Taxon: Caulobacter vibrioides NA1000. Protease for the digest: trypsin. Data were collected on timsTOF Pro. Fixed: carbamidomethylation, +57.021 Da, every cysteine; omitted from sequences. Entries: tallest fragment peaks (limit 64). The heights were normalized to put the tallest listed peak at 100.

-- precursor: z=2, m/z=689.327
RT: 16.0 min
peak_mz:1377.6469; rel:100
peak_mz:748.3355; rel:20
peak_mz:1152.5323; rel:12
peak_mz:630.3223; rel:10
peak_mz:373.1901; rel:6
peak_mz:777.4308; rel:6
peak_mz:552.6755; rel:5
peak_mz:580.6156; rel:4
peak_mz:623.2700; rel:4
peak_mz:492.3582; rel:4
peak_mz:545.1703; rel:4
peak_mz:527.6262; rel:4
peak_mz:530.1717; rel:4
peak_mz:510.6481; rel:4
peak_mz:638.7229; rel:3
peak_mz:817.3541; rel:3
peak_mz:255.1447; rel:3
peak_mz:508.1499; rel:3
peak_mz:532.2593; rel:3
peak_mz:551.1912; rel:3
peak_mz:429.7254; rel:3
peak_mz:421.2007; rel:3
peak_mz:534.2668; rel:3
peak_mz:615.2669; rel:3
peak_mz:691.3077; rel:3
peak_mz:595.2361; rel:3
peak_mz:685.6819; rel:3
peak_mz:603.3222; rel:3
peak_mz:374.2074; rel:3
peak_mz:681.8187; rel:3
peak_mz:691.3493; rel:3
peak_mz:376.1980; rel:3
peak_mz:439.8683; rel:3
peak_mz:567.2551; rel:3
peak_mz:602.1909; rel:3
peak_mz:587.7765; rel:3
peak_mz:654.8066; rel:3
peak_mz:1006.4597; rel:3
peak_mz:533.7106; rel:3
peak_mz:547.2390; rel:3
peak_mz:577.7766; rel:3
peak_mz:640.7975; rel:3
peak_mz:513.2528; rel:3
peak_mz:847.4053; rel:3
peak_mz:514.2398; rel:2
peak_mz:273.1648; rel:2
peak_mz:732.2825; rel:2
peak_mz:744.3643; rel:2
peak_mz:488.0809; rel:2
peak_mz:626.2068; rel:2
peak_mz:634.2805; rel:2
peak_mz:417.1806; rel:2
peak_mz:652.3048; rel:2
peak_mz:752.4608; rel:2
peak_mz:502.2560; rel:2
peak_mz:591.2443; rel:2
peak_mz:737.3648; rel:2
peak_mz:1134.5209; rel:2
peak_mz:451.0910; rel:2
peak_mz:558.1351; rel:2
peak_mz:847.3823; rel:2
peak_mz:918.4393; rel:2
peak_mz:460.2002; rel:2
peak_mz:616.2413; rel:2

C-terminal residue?
R, arginine.

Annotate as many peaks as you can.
{"y3": 376.1980, "y6": 634.2805, "y7": 691.3077, "y8": 748.3355, "y9": 847.4053, "y10": 918.4393, "y12": 1152.5323, "y13^2": 640.7975, "b3": 373.1901, "b6": 630.3223, "b8": 744.3643, "y12-18": 1134.5209, "b5-18": 513.2528, "b5-17": 514.2398, "precursor": 1377.6469}

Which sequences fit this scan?
PQFSAVGGGSNSNR
How sure: 0.99

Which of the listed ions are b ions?
b3, b6 and b8.

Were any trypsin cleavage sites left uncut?
Missed cleavages: none.

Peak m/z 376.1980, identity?
What appears at m/z 376.1980 is y3, namely the last 3 residues (SNR), charge 1+.

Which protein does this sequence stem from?
TonB-dependent receptor (CCNA_02048, A0A0H3C9P0), residues 536 to 549.